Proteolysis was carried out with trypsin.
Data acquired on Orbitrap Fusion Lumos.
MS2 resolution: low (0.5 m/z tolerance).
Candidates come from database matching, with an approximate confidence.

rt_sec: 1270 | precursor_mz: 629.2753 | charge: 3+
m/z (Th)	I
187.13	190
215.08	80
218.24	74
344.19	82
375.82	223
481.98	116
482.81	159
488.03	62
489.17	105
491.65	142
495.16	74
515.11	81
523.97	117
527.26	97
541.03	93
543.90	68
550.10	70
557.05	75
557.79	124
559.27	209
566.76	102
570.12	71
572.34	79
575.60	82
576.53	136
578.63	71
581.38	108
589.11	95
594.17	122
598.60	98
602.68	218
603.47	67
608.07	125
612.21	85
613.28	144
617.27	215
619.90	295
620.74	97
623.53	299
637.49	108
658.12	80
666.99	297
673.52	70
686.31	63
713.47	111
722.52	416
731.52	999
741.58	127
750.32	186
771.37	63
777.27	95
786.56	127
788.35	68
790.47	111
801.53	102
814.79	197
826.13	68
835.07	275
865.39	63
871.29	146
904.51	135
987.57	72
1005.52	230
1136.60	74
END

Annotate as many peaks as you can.
y2 218.24
b6^2+ 375.82
b8-18^2+ 482.81
b8^2+ 491.65
b5 613.28
p-18^3+ 623.53
y11^2+ 637.49
b11^2+ 673.52
b6 750.32
b13^2+ 777.27
b14^2+ 835.07
y15^2+ 865.39
y8 904.51
y9-18 987.57
y9 1005.52
y10 1136.60

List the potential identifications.
RPDEDHMTYEAHADAK
Confidence: 0.99
Alternative assignments: -

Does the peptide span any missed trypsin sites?
None present.

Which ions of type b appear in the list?
b5, b6, b8, b11, b13 and b14.

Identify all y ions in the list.
y2, y8, y9, y10, y11 and y15.

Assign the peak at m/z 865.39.
Peak m/z 865.39 -> y15^2+: the last 15 residues (PDEDHMTYEAHADAK), charge 2+.